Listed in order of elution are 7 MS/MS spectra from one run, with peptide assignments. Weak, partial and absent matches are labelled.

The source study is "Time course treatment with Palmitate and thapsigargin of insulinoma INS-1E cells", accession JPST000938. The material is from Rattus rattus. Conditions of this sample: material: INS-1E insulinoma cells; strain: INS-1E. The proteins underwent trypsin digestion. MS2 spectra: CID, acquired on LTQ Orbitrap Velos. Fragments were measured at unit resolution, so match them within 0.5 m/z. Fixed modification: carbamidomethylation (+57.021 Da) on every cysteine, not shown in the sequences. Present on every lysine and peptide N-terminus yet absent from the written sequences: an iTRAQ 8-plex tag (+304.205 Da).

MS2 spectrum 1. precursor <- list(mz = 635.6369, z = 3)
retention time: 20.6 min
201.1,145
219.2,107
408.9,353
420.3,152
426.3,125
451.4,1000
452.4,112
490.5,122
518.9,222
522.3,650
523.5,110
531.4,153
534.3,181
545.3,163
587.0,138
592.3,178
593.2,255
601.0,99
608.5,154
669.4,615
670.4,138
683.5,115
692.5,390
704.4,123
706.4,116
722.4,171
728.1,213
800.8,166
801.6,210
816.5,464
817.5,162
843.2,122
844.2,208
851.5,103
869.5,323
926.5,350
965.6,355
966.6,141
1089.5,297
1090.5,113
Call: DNSTM(ox)GYMM(diox)AK [low]; DNSTM(ox)GYM(diox)MAK [low]
The fragments leave the site open.
Measured neutral mass: 1903.889 Da
Ions assigned (top candidate): y1 = 451.4 | y2 = 522.3 | y4 = 816.5 | b9++ = 692.5 | y4++ = 408.9 | b6 = 926.5 | b5 = 869.5 | b7 = 1089.5 | y6++ = 518.9 | b10++ = 728.1 | b2 = 534.3 | y7++ = 592.3 | b4 = 722.4 | b7++ = 545.3 | y4 iso1 = 817.5 | b1 = 420.3 | b5-H2O++ = 426.3 | b4-H2O = 704.4 | y5++ = 490.5 | b9-H2O++ = 683.5 | b7 iso1 = 1090.5 | y1 iso1 = 452.4 | y2 iso1 = 523.5

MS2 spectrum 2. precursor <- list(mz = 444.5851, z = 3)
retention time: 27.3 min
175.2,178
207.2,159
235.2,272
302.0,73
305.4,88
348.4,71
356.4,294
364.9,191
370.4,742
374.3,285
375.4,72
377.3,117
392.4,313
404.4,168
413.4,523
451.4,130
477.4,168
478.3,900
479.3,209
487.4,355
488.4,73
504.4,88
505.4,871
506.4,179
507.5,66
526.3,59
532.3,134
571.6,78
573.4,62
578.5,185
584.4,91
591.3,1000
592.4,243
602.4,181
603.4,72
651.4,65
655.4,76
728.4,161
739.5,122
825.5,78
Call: SIPHITSDR as its M+2 isotope [high]
Matched intensity: 78%; Backbone bonds with an ion: 7 of 8; Measured neutral mass: 1330.733 Da (M+2 peak)
Ions assigned: y5 = 591.3 | y4 = 478.3 | b2 = 505.4 | b4++ = 370.4 | y7++ = 413.4 | b2-H2O = 487.4 | b1 = 392.4 | y5 iso1 = 592.4 | y4 iso1 = 479.3 | y6++ = 364.9 | b8++ = 578.5 | b3 = 602.4 | b2 iso1 = 506.4 | y1 = 175.2 | a2 or b6++ = 477.4 | y7-H2O++ = 404.4 | y6 = 728.4 | b4 = 739.5 | y3 = 377.3 | b3-H2O = 584.4 | y7 = 825.5 | b2-H2O iso1 = 488.4 | b3 iso1 = 603.4 | y5-H2O = 573.4

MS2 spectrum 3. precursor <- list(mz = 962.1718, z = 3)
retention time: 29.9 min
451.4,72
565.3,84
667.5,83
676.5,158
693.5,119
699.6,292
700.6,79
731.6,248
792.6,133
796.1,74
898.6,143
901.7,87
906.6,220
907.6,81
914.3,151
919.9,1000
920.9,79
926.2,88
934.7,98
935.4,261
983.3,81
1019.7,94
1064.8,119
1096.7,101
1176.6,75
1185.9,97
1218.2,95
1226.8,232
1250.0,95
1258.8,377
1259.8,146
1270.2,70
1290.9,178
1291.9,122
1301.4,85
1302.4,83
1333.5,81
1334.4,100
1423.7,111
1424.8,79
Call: M(diox)SMKEVDEQM(ox)LNVQNK [low]; MSM(diox)KEVDEQM(ox)LNVQNK [low]
The fragments leave the site open.
Measured neutral mass: 2883.494 Da
Ions assigned (top candidate): b7++ = 731.6 | y5 = 906.6 | y3-NH3 = 676.5 | y4 = 792.6 | y3 = 693.5 | y9 = 1423.7 | b13++ = 1096.7 | y6 = 1019.7 | y2 = 565.3 | y5 iso1 = 907.6 | y9 iso1 = 1424.8 | b8++ = 796.1 | y1 = 451.4

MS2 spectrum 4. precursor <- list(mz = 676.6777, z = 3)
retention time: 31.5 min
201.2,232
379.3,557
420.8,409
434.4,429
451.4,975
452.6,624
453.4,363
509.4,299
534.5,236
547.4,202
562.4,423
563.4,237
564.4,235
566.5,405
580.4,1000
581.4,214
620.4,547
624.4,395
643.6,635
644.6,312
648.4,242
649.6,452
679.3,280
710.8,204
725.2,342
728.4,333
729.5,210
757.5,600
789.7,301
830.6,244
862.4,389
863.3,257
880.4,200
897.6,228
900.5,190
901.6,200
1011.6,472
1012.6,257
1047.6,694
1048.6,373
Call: EGEHM(ox)INW(diox)VEK [fairly high]
Matched intensity: 44%; Backbone bonds with an ion: 7 of 10; Measured neutral mass: 2027.011 Da
Ions assigned: y2 = 580.4 | y1 = 451.4 | b4 = 757.5 | b4++ = 379.3 | b3 = 620.4 | y5 = 1011.6 | b1 = 434.4 | b7++ = 566.5 | b9++ = 725.2 | b10++ = 789.7 | b6++ = 509.4 | y5 iso1 = 1012.6 | y4 = 897.6 | y2 iso1 = 581.4

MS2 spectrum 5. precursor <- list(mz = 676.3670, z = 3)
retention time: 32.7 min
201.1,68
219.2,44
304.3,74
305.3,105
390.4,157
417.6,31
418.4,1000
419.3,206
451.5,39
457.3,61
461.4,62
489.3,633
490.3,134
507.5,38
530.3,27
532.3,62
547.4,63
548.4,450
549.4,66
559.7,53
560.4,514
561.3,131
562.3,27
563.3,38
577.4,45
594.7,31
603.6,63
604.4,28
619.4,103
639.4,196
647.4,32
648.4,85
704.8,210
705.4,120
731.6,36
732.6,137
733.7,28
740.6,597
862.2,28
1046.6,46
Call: CTGGEVGATSALAPK [fairly high]
Matched intensity: 42%; Backbone bonds with an ion: 5 of 14; Measured neutral mass: 2026.079 Da
Ions assigned: b13++ = 740.6 | y9++ = 560.4 | y2 = 548.4 | b12++ = 704.8 | b11-H2O++ = 639.4 | y4 = 732.6 | y3 = 619.4 | b11++ = 648.4 | y2 iso1 = 549.4 | y1 = 451.5 | y4 iso1 = 733.7 | y2-H2O = 530.3

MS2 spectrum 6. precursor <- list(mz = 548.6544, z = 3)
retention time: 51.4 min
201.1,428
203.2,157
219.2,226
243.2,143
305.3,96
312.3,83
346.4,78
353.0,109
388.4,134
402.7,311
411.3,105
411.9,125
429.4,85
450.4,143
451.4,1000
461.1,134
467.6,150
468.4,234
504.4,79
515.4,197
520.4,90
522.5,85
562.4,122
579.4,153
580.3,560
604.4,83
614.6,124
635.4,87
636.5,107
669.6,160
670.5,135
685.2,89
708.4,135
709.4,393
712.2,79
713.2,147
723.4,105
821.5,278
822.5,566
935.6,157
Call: W(diox)LSVLEEK [fairly high]
Matched intensity: 50%; Backbone bonds with an ion: 5 of 7; Measured neutral mass: 1642.941 Da
Ions assigned: y1 = 451.4 | y4 or b4 = 822.5 | y2 = 580.3 | y3 = 709.4 | b4-H2O++ or y4-H2O++ = 402.7 | b5++ = 468.4 | b5 = 935.6 | y4++ or b4++ = 411.9 | y2-H2O = 562.4 | b2 = 636.5 | b3 = 723.4 | y6++ = 504.4 | y3-H2O++ = 346.4

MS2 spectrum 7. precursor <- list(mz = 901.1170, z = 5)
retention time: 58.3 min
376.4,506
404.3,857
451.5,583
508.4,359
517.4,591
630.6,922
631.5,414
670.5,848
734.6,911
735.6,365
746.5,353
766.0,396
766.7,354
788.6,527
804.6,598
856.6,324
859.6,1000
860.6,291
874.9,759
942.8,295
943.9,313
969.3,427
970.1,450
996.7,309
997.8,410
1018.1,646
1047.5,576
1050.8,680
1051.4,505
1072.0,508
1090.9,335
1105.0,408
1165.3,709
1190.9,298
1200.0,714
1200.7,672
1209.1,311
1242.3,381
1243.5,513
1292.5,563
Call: no reliable match
Measured neutral mass: 4500.549 Da